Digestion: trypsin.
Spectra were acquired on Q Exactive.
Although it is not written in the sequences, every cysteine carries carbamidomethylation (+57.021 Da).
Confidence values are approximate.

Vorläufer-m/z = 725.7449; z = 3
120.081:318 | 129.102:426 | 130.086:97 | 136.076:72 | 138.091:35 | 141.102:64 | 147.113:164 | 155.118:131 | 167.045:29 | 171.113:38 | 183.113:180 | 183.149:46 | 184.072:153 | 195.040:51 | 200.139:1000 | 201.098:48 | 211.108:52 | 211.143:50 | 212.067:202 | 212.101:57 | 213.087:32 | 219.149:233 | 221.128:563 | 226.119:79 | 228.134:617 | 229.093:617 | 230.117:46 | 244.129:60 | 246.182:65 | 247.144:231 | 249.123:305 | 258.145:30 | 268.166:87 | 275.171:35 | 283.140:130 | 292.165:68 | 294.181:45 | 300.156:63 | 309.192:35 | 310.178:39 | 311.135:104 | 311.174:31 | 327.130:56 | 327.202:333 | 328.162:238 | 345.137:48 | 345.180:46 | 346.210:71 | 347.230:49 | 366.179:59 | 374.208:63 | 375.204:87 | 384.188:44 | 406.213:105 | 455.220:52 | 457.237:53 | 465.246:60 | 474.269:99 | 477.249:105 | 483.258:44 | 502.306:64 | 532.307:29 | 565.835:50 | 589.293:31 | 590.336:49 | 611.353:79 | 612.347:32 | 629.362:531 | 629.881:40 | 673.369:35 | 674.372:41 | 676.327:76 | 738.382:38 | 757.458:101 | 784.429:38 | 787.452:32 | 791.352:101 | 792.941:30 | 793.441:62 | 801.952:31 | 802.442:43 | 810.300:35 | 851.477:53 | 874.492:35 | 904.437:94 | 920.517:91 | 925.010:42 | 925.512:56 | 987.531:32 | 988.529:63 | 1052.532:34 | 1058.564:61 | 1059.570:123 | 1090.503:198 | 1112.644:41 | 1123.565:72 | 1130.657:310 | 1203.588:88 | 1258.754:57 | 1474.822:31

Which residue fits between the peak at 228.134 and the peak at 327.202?
The spacing comes out at 99.068. That corresponds to valine (V), residue mass 99.068.

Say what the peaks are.
y1 at 147.113 | y2 at 246.182 | y3 at 347.230 | y5 at 532.307 | y6 at 629.362 | y7 at 757.458 | y8 at 920.517 | y10 at 1130.657 | y10 2+ at 565.835 | y11 at 1258.754 | y11 2+ at 629.881 | y13 at 1474.822 | y14 2+ at 801.952 | y15 2+ at 851.477 | y16 2+ at 925.010 | b2 at 228.134 | b3 at 327.202 | b4 at 474.269 | b7 at 802.442 | y1-H2O at 129.102 | y1-NH3 at 130.086 | y5-NH3 2+ at 258.145 | y6-H2O at 611.353 | y6-NH3 at 612.347 | y10-H2O at 1112.644 | y14-H2O 2+ at 792.941 | y14-NH3 2+ at 793.441 | b2-NH3 at 211.108 | b3-H2O at 309.192 | b3-NH3 at 310.178 | b4-NH3 at 457.237 | b7-H2O at 784.429 | a2 at 200.139 | int(PI-CO) at 183.149 | int(PI) at 211.143 | int(VF-CO) at 219.149 | int(DK) at 244.129 | int(VF) at 247.144 | int(PGQ) at 283.140 | int(YK) at 292.165 | int(TDK) at 345.180 | int(VFV) at 346.210 | int(PIY) at 374.208 | int(FVQ) at 375.204 | int(PGQT) at 384.188 | int(PGQTV) at 483.258 | int(KPIY) at 502.306 | immonium F at 120.081 | immonium Y at 136.076 | y16 2+ isotope at 925.512

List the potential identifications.
NLVFVQTDKPIYKPGQTVK
How sure: confident, 99%

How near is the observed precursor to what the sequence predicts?
The calculated m/z equals 725.7439; accordingly, the error equals +1.3 ppm.